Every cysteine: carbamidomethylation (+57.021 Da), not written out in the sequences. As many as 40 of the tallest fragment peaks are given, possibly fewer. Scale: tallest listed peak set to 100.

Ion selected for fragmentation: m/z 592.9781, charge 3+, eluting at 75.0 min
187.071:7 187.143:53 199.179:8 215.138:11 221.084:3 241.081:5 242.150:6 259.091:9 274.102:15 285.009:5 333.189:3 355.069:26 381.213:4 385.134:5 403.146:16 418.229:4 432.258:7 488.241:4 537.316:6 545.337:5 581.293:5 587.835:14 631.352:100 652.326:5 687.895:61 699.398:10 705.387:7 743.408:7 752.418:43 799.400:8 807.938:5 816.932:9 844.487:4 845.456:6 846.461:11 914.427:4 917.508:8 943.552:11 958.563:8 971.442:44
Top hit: SGEEISTRPFQLVTGR
Confidence in the match: very strong
Not ruled out: n/a
Modified residues: none; Elemental formula: C76H125N23O26; Share of listed intensity explained: 59%; Order not shown by the fragments: P9-Q11, T14-R16
Ion assignments: 187.071 is int(GE) | 241.081 is int(EE-H2O) | 242.150 is int(QL) | 259.091 is int(EE) | 274.102 is b3 | 333.189 is y3 | 385.134 is b4-H2O | 403.146 is b4 | 432.258 is y4 | 537.316 is y9++ | 545.337 is y5 | 587.835 is y10++ | 631.352 is y11++ | 687.895 is y12++ | 743.408 is y13-H2O++ | 752.418 is y13++ | 807.938 is y14-H2O++ | 816.932 is y14++ | 845.456 is y15++ | 917.508 is y8

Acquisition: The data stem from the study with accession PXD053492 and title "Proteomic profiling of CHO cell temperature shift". The sample is from Cricetulus griseus. The sample: strain: CHO-K1 (monoclonal antibody producing); material: cells; medium: SFM-II; treatment: temperature shift to 31 °C. The digest was prepared with trypsin. Instrument: Orbitrap Eclipse; fragmentation: HCD.